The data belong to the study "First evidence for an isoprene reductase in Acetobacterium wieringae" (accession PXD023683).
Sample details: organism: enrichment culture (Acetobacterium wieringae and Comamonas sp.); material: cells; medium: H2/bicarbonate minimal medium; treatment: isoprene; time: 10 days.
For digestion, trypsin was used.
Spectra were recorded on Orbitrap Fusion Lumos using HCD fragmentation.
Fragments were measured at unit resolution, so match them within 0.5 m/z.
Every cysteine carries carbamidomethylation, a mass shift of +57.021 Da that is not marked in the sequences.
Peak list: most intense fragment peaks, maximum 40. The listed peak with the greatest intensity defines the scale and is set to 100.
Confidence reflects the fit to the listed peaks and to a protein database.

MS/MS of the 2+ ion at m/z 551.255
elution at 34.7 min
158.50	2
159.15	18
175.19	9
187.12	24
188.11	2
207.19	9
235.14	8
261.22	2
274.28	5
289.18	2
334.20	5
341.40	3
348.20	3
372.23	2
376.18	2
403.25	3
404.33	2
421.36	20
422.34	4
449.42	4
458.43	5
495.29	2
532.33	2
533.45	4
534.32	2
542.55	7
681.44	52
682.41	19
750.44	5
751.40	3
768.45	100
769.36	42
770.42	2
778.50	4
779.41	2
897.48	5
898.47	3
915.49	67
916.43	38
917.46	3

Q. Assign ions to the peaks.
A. 159.15: a2, 175.19: y1, 187.12: b2, 274.28: y2, 334.20: b3, 341.40: y5++, 421.36: y3, 422.34: y3 isotope, 449.42: y7-H2O++, 458.43: y7++, 532.33: y4-H2O, 533.45: y4-NH3, 542.55: p-H2O++, 681.44: y5, 682.41: y5 isotope, 750.44: y6-H2O, 768.45: y6, 769.36: y6 isotope, 897.48: y7-H2O, 915.49: y7, 916.43: y7 isotope

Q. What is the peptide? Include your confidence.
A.
* GEFSMEFVR: high, 99%

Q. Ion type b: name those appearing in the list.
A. b2 and b3.

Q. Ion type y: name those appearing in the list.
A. y1, y2, y3, y5, y6 and y7.

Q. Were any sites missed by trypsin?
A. Missed sites: 0.

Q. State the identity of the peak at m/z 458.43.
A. The signal at m/z 458.43 corresponds to y7++, namely the last 7 residues (FSMEFVR), charge 2+.